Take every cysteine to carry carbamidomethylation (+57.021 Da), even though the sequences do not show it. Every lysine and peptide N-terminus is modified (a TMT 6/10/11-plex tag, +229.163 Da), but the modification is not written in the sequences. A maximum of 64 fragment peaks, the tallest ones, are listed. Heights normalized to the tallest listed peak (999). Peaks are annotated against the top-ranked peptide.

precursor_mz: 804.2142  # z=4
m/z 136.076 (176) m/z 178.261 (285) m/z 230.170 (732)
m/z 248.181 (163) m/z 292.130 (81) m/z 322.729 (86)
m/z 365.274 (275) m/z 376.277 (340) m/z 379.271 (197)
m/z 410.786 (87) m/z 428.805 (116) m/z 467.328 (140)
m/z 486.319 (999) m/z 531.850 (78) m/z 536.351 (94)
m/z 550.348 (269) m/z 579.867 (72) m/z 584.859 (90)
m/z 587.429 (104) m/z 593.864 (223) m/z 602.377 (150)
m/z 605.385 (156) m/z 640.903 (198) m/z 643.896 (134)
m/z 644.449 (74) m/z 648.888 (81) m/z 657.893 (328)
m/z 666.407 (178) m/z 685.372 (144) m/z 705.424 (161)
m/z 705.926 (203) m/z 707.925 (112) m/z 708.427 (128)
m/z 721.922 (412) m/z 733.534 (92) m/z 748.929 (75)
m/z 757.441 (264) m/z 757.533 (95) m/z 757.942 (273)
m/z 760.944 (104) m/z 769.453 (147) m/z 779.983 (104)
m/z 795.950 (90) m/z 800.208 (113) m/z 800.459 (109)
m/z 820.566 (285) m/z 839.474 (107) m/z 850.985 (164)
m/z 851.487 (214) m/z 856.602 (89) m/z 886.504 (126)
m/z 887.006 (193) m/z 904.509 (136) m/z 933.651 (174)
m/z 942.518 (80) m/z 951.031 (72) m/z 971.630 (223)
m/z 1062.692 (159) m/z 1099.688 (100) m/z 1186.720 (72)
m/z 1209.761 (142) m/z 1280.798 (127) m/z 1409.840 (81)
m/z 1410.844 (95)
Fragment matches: 376.277 = y1+ | 733.534 = y2+ | 820.566 = y3+ | 410.786 = y3++ | 933.651 = y4+ | 467.328 = y4++ | 1062.692 = y5+ | 531.850 = y5++ | 1209.761 = y6+ | 605.385 = y6++ | 1280.798 = y7+ | 640.903 = y7++ | 1409.840 = y8+ | 705.424 = y8++ | 769.453 = y9++ | 850.985 = y10++ | 886.504 = y11++ | 587.429 = b1+ | 644.449 = b2+ | 322.729 = b2++ | 757.533 = b3+ | 379.271 = b3++ | 856.602 = b4+ | 428.805 = b4++ | 971.630 = b5+ | 486.319 = b5++ | 1099.688 = b6+ | 550.348 = b6++ | 1186.720 = b7+ | 593.864 = b7++ | 657.893 = b8++ | 721.922 = b9++ | 757.441 = b10++ | 760.944 = y9-NH3++ | 584.859 = b7-H2O++ | 648.888 = b8-H2O++ | 748.929 = b10-NH3++ | 292.130 = int. YQ | 136.076 = imm. Y | 230.170 = cleaved tag | 705.926 = y8++ isotope | 757.942 = b10++ isotope | 851.487 = y10++ isotope | 887.006 = y11++ isotope | 1410.844 = y8+ isotope
Shortlist:
#1 KGIVDQSQQAYQEAFEISKK (99%)
Mods: only the fixed ones
Calculated mass: 3212.8217 Da
Error: +1.9 ppm
Matched intensity: 77%
Bond coverage: 19 of 19
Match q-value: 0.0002
Taxon: Cricetulus griseus
Measured neutral mass: 3212.828 Da

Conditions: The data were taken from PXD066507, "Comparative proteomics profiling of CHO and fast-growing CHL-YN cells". Sample species: Cricetulus griseus. The sample: tmt channels: CHO-K1-IgG cells, CHL-YN-IgG cells, lung tissue (triplicates); fraction: 12. Proteolytic enzyme: trypsin. The instrument was Orbitrap Fusion Lumos, and the fragmentation method was HCD.